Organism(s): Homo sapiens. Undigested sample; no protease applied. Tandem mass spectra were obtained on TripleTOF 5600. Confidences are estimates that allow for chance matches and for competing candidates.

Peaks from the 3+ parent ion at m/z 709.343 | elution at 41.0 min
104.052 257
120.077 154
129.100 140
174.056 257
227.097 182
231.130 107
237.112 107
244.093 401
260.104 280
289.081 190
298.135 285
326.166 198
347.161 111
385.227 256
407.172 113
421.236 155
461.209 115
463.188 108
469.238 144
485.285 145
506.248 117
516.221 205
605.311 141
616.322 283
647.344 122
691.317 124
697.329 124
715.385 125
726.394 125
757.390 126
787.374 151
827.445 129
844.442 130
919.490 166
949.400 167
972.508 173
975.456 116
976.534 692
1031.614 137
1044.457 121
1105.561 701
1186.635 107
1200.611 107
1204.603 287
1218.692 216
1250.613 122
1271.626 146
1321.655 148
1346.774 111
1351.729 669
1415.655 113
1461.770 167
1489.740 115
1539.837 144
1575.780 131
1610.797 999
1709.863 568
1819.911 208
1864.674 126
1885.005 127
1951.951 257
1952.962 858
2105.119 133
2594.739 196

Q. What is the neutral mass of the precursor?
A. 2125.007 Da, where the mass equals 3 times (m/z − 1.00728).

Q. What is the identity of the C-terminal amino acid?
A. D (aspartate).

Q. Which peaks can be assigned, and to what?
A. 976.53: y8, 1105.56: y9 +E, 1204.60: y10 +V, 1351.73: y11 +F, 1610.80: y13 +MQ, 1709.86: y14 +V, 919.49: y15++ +Q, 1952.96: y16 +D, 174.06: b1 +(+42.01)-M, 289.08: b2 +D, 516.22: b4 +QV, 1186.64: y10-H2O, 1461.77: y12-H2O, 1819.91: y15-H2O, 244.09: internal DQ, 260.10: internal MQ, 326.17: internal VEP, 407.17: internal MQF, 506.25: internal VMQF, 616.32: internal PSRQF, 715.39: internal PSRQFV, 104.05: imm(M)

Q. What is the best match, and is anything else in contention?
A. {"(+42.01)-MDQVMQFVEPSRQFVKD": "99%"}

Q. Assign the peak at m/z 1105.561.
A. At m/z 1105.561: y9, corresponding to the last 9 residues (EPSRQFVKD), charge 1+.